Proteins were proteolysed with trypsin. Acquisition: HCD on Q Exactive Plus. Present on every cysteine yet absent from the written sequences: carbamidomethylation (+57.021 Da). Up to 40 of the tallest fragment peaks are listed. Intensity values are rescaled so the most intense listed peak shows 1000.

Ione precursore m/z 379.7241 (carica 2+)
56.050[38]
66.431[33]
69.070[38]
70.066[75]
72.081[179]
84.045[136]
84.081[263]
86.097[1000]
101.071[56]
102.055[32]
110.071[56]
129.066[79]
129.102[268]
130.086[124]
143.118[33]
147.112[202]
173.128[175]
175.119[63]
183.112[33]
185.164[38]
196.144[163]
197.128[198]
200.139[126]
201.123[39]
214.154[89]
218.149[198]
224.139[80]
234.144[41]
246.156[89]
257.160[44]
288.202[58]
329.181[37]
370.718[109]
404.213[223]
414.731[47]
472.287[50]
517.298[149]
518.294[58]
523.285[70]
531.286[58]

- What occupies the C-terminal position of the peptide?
  Lysine, i.e. K.

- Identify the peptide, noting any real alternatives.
  - QILGQ(+0.98)AK (98%)

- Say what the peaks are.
  84.045: imm. Q-NH3 | 84.081: imm. K-NH3 | 86.097: imm. L/I | 101.071: a1 | 129.102: y1-H2O | 130.086: y1-NH3 | 147.112: y1 | 200.139: y2-H2O | 201.123: y2-NH3 | 214.154: a2 | 218.149: y2 | 224.139: b2-H2O | 329.181: y3-H2O | 370.718: prec-H2O²⁺ | 404.213: y4 | 517.298: y5 | 523.285: b5-H2O

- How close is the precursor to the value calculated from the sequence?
  Theoretical m/z = 379.7240, thus error = +0.3 ppm.

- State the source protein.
  Cytochrome c oxidase subunit NDUFA4 (Ndufa4, Q62425), residues 4 to 10.

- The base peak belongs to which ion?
  The peak at m/z 86.097 is imm. L/I: the immonium ion of leucine or isoleucine.

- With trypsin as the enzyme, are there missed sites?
  It has none.